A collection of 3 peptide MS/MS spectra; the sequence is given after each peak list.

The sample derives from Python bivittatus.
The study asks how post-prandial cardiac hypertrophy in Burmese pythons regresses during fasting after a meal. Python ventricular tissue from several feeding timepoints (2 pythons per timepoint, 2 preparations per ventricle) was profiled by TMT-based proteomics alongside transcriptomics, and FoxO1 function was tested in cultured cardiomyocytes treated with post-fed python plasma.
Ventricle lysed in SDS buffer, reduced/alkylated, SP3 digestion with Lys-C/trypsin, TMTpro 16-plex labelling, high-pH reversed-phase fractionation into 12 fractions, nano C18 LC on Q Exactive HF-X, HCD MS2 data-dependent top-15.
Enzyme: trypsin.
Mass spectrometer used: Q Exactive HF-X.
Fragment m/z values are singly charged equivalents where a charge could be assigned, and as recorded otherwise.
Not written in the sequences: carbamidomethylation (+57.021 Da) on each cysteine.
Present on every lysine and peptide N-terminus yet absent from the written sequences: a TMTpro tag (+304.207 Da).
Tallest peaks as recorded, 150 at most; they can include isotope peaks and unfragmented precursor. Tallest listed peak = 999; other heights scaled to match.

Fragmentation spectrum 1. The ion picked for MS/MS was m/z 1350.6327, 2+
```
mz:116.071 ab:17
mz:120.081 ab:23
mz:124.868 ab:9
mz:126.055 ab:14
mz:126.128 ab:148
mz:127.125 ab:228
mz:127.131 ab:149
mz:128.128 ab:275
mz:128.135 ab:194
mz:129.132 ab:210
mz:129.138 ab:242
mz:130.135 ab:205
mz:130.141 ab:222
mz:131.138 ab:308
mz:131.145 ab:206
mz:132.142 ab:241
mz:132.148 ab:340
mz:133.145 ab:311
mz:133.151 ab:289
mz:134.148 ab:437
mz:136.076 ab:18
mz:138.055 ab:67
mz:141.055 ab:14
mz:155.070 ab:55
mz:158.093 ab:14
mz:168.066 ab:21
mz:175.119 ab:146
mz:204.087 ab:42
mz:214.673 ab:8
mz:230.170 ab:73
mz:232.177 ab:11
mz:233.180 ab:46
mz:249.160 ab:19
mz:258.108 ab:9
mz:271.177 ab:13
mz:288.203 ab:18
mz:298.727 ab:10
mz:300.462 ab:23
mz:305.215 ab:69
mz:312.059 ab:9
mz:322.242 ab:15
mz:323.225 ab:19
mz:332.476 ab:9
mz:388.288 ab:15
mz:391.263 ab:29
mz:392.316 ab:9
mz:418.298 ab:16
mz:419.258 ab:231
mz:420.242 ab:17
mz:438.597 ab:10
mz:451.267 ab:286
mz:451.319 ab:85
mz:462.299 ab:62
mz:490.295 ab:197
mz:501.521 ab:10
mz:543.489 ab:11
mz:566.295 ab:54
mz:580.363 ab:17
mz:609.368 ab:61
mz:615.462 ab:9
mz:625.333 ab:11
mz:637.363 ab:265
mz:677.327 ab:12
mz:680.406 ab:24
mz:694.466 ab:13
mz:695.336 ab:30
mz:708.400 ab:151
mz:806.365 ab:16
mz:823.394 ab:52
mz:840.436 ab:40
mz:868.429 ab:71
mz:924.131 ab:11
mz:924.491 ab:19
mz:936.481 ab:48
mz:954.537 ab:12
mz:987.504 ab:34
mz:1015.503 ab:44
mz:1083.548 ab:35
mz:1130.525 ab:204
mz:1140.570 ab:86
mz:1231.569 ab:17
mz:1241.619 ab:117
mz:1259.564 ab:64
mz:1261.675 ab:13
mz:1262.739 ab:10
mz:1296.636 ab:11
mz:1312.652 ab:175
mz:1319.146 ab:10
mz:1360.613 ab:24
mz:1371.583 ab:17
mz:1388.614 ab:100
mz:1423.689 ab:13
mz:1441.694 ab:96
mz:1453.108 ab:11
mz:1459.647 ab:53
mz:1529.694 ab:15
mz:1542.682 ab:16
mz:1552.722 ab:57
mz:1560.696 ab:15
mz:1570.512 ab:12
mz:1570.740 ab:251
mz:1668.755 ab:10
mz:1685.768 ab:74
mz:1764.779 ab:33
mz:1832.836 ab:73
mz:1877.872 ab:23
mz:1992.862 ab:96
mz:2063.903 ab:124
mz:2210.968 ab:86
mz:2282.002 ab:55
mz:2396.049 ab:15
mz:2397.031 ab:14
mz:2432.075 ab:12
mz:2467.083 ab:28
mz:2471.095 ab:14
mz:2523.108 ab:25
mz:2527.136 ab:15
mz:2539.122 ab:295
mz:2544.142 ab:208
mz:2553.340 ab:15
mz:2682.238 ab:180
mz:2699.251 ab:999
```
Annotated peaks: 175.119 = y1 +R, 288.203 = y2 +L, 451.267 = y3 +Y, 566.295 = y4 +D, 695.336 = y5 +E, 823.394 = y6 +Q, 936.481 = y7 +I, 1083.548 = y8 +F, 1140.570 = y9 +G, 1241.619 = y10 +T, 1312.652 = y11 +A, 1441.694 = y12 +E, 1570.740 = y13 +E, 1685.768 = y14 +D, 1832.836 = y15 +F, 1992.862 = y16 +C, 2063.903 = y17 +A, 2210.968 = y18 +F, 2282.002 = y19 +A, 419.258 = b1 +N, 490.295 = b2 +A, 637.363 = b3 +F, 708.400 = b4 +A, 868.429 = b5 +C, 1015.503 = b6 +F, 1130.525 = b7 +D, 1259.564 = b8 +E, 1388.614 = b9 +E, 1459.647 = b10 +A, 1560.696 = b11 +T, 1764.779 = b13 +GF, 1877.872 = b14 +I, 158.093 = y1-NH3, 271.177 = y2-NH3, 677.327 = y5-H2O, 806.365 = y6-NH3, 1423.689 = y12-H2O, 1552.722 = y13-H2O, 1371.583 = b9-NH3, 1542.682 = b11-H2O, 2396.049 = b18-NH3, 391.263 = a1, 462.299 = a2, 609.368 = a3, 680.406 = a4, 840.436 = a5, 987.504 = a6, 1231.569 = a8, 1360.613 = a9, 258.108 = int QE, 120.081 = Imm-F, 136.076 = Imm-Y, 305.215 = whole tag, 126.128 = reporter, 127.125 = reporter, 127.131 = reporter, 128.128 = reporter, 128.135 = reporter, 129.132 = reporter, 129.138 = reporter, 130.135 = reporter, 130.141 = reporter, 131.138 = reporter, 131.145 = reporter, 132.142 = reporter, 132.148 = reporter, 133.145 = reporter, 133.151 = reporter, 134.148 = reporter, 2397.031 = b18-NH3 M+1
Proposed peptide: NAFACFDEEATGFIQEDYLR (confident)
Modified residues: only the fixed ones
Error: +0.4 ppm
Protein's organism: Python bivittatus
Stretches of unproven order: none

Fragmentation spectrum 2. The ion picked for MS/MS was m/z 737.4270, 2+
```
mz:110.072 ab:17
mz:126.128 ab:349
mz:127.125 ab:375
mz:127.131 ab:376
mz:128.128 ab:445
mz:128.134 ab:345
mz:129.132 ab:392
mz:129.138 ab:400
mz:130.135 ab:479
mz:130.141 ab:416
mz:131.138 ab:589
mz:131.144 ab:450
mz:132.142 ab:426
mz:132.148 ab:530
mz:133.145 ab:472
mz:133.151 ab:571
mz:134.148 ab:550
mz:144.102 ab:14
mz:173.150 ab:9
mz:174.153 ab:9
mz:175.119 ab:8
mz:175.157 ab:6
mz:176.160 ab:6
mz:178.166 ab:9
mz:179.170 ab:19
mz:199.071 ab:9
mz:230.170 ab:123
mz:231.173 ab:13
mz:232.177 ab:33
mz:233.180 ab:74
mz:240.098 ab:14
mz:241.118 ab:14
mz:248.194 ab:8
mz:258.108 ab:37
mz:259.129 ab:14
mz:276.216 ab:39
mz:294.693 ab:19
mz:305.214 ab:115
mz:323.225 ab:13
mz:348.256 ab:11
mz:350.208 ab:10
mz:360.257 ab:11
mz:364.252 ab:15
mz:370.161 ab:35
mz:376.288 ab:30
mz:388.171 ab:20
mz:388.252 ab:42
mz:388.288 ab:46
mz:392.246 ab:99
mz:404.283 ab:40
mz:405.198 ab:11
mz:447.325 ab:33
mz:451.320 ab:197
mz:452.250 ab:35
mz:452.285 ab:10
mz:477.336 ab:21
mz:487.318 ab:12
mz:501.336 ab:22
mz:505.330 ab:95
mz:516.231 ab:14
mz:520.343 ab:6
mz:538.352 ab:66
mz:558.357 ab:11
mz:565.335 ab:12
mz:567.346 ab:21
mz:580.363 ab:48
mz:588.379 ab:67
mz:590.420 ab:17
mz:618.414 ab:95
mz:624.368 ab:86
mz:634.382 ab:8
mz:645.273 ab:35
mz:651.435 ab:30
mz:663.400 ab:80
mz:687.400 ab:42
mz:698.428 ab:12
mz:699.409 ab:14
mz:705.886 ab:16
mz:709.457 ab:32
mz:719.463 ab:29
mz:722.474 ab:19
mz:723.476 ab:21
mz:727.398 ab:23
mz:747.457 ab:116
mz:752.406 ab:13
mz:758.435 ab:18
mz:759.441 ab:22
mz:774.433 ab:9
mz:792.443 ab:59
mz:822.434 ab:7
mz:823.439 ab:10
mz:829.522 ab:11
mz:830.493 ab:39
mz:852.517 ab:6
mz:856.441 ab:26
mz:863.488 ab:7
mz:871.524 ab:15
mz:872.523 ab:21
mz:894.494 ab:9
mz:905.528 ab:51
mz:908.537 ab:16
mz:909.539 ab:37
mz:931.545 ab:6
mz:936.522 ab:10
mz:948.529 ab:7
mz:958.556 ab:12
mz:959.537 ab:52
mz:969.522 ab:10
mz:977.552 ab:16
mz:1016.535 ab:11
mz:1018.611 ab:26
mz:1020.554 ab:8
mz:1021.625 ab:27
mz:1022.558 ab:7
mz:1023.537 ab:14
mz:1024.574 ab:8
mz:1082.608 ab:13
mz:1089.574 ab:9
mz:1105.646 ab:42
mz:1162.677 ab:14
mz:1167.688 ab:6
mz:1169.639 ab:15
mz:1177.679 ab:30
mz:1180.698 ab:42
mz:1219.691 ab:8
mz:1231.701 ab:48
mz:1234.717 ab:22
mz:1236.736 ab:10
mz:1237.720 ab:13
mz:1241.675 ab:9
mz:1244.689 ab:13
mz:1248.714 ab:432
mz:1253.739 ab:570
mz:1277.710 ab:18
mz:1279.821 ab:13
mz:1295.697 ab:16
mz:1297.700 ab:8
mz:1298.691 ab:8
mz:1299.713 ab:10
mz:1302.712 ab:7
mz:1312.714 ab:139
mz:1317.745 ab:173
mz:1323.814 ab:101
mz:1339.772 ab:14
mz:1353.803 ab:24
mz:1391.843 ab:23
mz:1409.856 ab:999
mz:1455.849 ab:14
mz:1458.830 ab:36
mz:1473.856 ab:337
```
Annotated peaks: 451.320 = y1 +K, 580.363 = y2 +E, 727.398 = y3 +M(ox), 856.441 = y4 +E, 969.522 = y5 +L, 1082.608 = y6 +L, 392.246 = b1 +S, 505.330 = b2 +L, 618.414 = b3 +L, 747.457 = b4 +E, 894.494 = b5 +M(ox), 1023.537 = b6 +E, 663.400 = y3-CH4SO, 792.443 = y4-CH4SO, 905.528 = y5-CH4SO, 1018.611 = y6-CH4SO, 487.318 = b2-H2O, 830.493 = b5-CH4SO, 959.537 = b6-CH4SO, 364.252 = a1, 477.336 = a2, 590.420 = a3, 719.463 = a4, 1473.856 = precursor, 305.214 = whole tag, 126.128 = reporter, 127.125 = reporter, 127.131 = reporter, 128.128 = reporter, 128.134 = reporter, 129.132 = reporter, 129.138 = reporter, 130.135 = reporter, 130.141 = reporter, 131.138 = reporter, 131.144 = reporter, 132.142 = reporter, 132.148 = reporter, 133.145 = reporter, 133.151 = reporter, 134.148 = reporter
Proposed peptide: SLLEM(ox)EK (probable)
Modified residues: oxidation on M5
Error: -0.8 ppm
Protein's organism: Python bivittatus
Stretches of unproven order: none

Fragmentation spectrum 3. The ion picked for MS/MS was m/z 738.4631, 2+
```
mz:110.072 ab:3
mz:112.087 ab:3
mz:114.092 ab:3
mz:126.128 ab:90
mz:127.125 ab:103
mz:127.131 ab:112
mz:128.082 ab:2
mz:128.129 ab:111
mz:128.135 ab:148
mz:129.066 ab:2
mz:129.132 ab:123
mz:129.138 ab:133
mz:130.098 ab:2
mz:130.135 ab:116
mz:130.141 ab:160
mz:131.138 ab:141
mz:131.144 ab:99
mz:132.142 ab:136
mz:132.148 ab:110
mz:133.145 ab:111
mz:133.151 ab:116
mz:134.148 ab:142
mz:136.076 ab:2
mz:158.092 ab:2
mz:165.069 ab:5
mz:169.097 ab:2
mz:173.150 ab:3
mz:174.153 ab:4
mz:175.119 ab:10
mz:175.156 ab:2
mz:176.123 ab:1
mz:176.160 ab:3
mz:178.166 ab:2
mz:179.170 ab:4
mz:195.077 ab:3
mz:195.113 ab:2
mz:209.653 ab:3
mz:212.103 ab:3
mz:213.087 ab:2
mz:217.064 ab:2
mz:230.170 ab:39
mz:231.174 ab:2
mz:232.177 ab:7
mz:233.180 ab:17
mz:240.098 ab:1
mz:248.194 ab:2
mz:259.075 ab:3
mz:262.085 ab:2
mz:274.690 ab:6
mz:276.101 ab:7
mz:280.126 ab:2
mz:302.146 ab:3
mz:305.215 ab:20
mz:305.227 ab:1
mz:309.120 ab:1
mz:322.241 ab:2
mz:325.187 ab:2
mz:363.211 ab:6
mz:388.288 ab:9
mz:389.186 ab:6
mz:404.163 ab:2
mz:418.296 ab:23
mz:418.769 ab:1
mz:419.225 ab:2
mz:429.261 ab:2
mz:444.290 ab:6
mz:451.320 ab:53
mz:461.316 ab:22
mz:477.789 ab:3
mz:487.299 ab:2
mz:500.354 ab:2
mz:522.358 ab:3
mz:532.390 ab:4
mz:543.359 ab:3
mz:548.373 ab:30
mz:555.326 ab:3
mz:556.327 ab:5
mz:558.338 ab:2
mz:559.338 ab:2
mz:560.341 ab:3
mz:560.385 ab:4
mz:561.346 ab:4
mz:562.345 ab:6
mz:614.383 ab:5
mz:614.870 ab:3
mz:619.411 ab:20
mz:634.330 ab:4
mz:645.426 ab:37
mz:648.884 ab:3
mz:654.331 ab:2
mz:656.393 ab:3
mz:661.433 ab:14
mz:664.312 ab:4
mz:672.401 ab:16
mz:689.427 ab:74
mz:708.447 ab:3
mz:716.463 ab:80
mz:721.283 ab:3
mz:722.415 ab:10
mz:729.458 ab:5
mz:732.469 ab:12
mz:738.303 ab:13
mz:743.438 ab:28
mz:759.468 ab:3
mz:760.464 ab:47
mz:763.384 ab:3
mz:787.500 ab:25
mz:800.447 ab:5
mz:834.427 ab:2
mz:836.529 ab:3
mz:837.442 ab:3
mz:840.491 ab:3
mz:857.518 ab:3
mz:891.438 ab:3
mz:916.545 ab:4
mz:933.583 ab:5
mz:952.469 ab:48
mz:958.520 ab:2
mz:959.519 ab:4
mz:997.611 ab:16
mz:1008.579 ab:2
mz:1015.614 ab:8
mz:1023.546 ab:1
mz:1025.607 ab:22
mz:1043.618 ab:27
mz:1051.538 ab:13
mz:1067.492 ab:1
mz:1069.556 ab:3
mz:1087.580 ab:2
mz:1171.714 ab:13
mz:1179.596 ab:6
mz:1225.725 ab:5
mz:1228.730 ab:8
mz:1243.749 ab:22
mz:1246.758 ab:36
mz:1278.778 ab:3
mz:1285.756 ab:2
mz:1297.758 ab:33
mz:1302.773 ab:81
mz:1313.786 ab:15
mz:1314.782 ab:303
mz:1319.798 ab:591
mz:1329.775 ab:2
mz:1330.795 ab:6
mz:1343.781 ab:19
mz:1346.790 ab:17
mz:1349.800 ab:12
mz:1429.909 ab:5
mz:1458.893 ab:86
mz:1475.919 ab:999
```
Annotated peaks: 451.320 = y1 +K, 522.358 = y2 +A, 619.411 = y3 +P, 716.463 = y4 +P, 787.500 = y5 +A, 916.545 = y6 +E, 1015.614 = y7 +V, 461.316 = b1 +R, 560.385 = b2 +V, 689.427 = b3 +E, 760.464 = b4 +A, 857.518 = b5 +P, 429.261 = b5 2+, 477.789 = b6 2+ +P, 1025.607 = b7 +A, 543.359 = b2-NH3, 672.401 = b3-NH3, 743.438 = b4-NH3, 840.491 = b5-NH3, 1008.579 = b7-NH3, 532.390 = a2, 661.433 = a3, 732.469 = a4, 997.611 = a7, 729.458 = precursor-H2O 2+, 1475.919 = precursor, 112.087 = Imm-R-NH3, 305.215 = whole tag, 126.128 = reporter, 127.125 = reporter, 127.131 = reporter, 128.129 = reporter, 128.135 = reporter, 129.132 = reporter, 129.138 = reporter, 130.135 = reporter, 130.141 = reporter, 131.138 = reporter, 131.144 = reporter, 132.142 = reporter, 132.148 = reporter, 133.145 = reporter, 133.151 = reporter, 134.148 = reporter
Proposed peptide: RVEAPPAK (probable)
Modified residues: only the fixed ones
Error: -0.0 ppm
Protein's organism: Python bivittatus
Stretches of unproven order: none